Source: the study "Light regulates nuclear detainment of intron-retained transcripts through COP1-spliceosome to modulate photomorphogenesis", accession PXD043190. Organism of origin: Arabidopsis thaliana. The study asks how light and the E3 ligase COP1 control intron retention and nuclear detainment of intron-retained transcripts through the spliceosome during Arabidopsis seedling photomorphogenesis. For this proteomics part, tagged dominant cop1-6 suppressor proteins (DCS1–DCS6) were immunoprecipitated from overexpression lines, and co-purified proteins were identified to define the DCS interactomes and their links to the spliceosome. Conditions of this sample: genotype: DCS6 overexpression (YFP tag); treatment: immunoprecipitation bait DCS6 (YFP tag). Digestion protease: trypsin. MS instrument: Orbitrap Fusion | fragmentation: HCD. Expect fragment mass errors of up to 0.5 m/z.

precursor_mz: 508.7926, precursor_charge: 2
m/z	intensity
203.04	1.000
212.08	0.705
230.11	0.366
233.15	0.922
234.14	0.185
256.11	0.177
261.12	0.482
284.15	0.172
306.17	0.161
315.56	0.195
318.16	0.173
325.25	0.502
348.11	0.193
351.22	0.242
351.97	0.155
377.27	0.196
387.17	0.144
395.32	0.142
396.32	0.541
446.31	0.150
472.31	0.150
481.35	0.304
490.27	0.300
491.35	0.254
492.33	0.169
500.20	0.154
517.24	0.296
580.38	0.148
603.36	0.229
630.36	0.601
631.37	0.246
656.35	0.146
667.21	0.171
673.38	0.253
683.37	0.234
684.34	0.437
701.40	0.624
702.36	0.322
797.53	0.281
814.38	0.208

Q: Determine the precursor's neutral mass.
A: 1015.571 Da; that is (m/z − 1.00728) times 2.

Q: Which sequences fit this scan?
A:
1. TGFPNIALAL - 99%

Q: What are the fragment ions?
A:
203.04 → y2+
306.17 → b3+
387.17 → y4+
517.24 → b5+
630.36 → b6+
631.37 → b6+ 13C
673.38 → a7+
683.37 → b7-H2O+
684.34 → b7-NH3+
701.40 → b7+
702.36 → b7+ 13C
814.38 → b8+

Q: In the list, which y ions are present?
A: y2 and y4.

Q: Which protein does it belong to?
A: DExH-box ATP-dependent RNA helicase DExH15 chloroplastic (ISE2, B9DFG3), residues 837 to 846 (other genes whose proteins hold it: 3).

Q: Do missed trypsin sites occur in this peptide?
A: No missed sites.

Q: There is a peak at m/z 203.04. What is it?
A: For m/z 203.04, the assignment is y2+: the last 2 residues (AL), charge 1+.